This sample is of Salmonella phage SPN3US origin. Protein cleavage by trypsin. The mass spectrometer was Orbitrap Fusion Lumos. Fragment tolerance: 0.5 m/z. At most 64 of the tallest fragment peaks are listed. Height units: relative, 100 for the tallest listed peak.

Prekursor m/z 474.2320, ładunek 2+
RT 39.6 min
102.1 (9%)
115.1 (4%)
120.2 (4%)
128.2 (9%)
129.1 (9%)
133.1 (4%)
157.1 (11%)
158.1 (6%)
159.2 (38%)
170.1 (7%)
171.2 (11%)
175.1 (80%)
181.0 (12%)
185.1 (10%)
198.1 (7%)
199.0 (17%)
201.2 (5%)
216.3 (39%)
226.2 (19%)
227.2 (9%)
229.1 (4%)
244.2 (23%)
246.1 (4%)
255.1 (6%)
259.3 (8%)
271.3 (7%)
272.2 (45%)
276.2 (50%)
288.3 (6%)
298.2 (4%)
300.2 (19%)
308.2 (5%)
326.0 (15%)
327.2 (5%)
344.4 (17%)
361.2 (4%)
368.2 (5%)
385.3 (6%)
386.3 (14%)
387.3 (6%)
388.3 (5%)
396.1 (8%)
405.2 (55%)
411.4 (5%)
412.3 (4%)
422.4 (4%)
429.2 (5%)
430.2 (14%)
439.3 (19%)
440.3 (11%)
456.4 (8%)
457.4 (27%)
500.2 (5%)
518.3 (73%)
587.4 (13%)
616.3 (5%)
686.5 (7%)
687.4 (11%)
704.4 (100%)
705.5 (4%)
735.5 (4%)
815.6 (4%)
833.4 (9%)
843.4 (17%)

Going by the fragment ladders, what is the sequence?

Precursor (2+) at m/z 474.2320: neutral mass 946.449 Da.

y ladder, read from the C-terminal end, beginning with water plus a proton (19.018):
y1 175.1: +156.1 = R
y2 276.2: +101.1 = T
y3 405.2: +129.0 = E
y4 518.3: +113.1 = L/I
y5 704.4: +186.1 = W
y6 833.4: +129.0 = E
Going from the last y ion to the whole peptide (MH+): 114.1 = N

b ions, from the N-terminus, starting at a proton (1.007):
b2 244.2: +243.2 = a gap (could be D + K/Q, or E + N, or G + W, or R + S, in either order)
b3 430.2: +186.0 = W

The match is the peptide NEWIETR. Its calculated mass is 946.451 Da. The mass differences alone cannot distinguish L from I.

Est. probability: 99%
Identified fragments: 175.1 (y1+), 276.2 (y2+), 405.2 (y3+), 518.3 (y4+), 704.4 (y5+), 833.4 (y6+), 244.2 (b2+), 430.2 (b3+), 157.1 (y1-H2O+), 686.5 (y5-H2O+), 687.4 (y5-NH3+), 226.2 (b2-H2O+), 216.3 (a2+), 159.2 (imm W), 705.5 (y5+ isotope)